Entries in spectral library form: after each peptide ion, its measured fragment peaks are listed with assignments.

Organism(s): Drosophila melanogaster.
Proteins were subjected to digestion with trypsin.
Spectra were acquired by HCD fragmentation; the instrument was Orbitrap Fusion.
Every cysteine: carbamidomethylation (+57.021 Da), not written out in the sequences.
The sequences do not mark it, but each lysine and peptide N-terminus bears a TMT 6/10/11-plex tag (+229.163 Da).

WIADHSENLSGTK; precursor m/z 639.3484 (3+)
110.071/100(Imm-H) 120.081/13 173.149/11 183.149/10 203.419/8
227.960/39 230.170/80(whole tag) 280.220/15 376.275/46(y1) 412.735/13
426.732/18(b5(2+)) 429.303/8 456.251/9 461.243/16(b6-18(2+)) 470.245/9(b6(2+))
477.229/10 501.322/11 504.335/13 520.771/9 525.764/17(b7-18(2+))
529.334/10(b2) 534.345/23(y3) 534.769/8(b7(2+)) 547.340/9 557.358/13
558.325/11 569.323/9 590.816/30 591.791/19(b8(2+)) 592.282/10
600.370/8(b3) 621.376/38(y4) 647.357/9 678.892/12 682.876/11
715.396/82(b4) 848.501/9(y6) 852.454/11(b5) 881.504/8 1123.643/9
P(correct): 0.99